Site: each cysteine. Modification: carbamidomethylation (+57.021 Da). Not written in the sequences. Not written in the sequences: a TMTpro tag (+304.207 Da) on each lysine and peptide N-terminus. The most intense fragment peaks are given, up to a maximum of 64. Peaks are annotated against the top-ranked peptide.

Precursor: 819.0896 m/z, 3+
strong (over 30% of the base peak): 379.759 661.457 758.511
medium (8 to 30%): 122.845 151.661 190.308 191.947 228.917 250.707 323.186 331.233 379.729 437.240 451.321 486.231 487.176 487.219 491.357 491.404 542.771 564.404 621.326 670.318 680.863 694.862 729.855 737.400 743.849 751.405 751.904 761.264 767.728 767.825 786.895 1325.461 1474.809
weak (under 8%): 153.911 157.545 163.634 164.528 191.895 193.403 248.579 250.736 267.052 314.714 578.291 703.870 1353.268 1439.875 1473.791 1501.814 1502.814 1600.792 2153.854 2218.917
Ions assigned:
mz,ion
758.511,y4
379.759,y4²⁺
661.457,y3
743.849,b10-H3PO4²⁺
670.318,b9-H3PO4²⁺
451.321,y1
331.233,y3²⁺
486.231,b5²⁺
564.404,y2
542.771,b6²⁺
379.729,b4-H3PO4²⁺
437.240,b5-H3PO4²⁺
323.186,b3-H3PO4²⁺
578.291,b7²⁺
Proposed peptides:
* RDS(ph)LDLAS(ph)DFLPPIK (99%)
PTMs: phosphorylation on S3 and phosphorylation on S8; Precursor mass error: +0.5 ppm; Protein match: Aquaporin-4 (Aqp4, A0A5F8MQ17); Position in protein: 311-325; Species: Mus musculus; Neutral mass: 2454.247 Da; Order taken from the database: R1-D5, S8-L11

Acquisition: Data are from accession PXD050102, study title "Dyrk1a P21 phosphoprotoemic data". Derived from Mus musculus. Experimental condition: material: whole brain; time: postnatal day 21; extract: phosphopeptide immunoaffinity enrichment. Enzyme: trypsin. The peptide ions were fragmented by HCD; the mass spectrometer was Orbitrap Fusion.